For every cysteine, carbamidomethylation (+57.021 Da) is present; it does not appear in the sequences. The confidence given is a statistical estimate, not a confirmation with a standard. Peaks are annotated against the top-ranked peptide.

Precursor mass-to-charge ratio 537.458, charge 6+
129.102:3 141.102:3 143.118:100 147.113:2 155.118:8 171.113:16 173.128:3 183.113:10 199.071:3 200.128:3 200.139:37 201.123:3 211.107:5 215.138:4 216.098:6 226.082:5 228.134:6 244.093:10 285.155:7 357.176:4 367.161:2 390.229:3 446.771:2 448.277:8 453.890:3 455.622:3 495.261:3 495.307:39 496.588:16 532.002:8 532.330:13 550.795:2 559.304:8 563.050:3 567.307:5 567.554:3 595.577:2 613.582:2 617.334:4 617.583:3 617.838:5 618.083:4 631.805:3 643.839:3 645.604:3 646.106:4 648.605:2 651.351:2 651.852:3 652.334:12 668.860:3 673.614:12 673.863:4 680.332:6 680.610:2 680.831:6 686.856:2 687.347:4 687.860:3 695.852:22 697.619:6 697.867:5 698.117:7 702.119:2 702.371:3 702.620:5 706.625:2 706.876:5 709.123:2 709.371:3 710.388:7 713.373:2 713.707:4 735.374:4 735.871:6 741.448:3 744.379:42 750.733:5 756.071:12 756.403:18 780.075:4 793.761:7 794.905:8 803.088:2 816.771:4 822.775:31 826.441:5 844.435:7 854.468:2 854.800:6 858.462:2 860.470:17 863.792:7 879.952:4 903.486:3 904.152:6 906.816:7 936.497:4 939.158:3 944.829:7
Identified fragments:
y1-H2O 129.102
a2 143.118
y1 147.113
b2 171.113
int(LS-CO) 173.128
int(LS-H2O) 183.113
int(IN-CO) 200.139
int(LS) 201.123
int(NE-CO) 216.098
int(NE-H2O) 226.082
int(IN) 228.134
int(NE) 244.093
b3 285.155
int(INE) 357.176
b5-NH3 495.261
y12 3+ 496.588
y8-NH3 2+ 550.795
y8 2+ 559.304
y10 2+ 652.334
y11 2+ 695.852
y18 3+ 710.388
y12-H2O 2+ 735.374
y12-NH3 2+ 735.871
y12 2+ 744.379
y19 3+ 756.071
y19 3+ iso1 756.403
y20 3+ 793.761
y13 2+ 794.905
y21 3+ 822.775
y14 2+ 844.435
y22 3+ 860.470
y15 2+ 879.952
y23 3+ 903.486
y16 2+ 936.497
Hits:
1) GININELSLHTRIAVTPSGETWRGRWQK (confidence 99%)
Modifications: none
Chemical formula: C142H227N45O41
Monoisotopic mass: 3218.7061 Da
Bond coverage: 17 of 27
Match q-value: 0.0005
Precursor neutral mass: 3218.704 Da
Order not fixed by the main ion series: G1-I2, I4-N5, T11-R12, G19-E20, T21-Q27

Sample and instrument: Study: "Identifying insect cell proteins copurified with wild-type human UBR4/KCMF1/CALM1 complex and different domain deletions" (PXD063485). The sample originates from Trichoplusia ni. Experimental condition: strain: High Five cells; material: purified recombinant human UBR4/KCMF1/CALM1 complex with copurified insect proteins; extract: HisTrap affinity and size-exclusion purification. The enzyme used for digestion was trypsin. Acquisition: HCD on Orbitrap Exploris 480.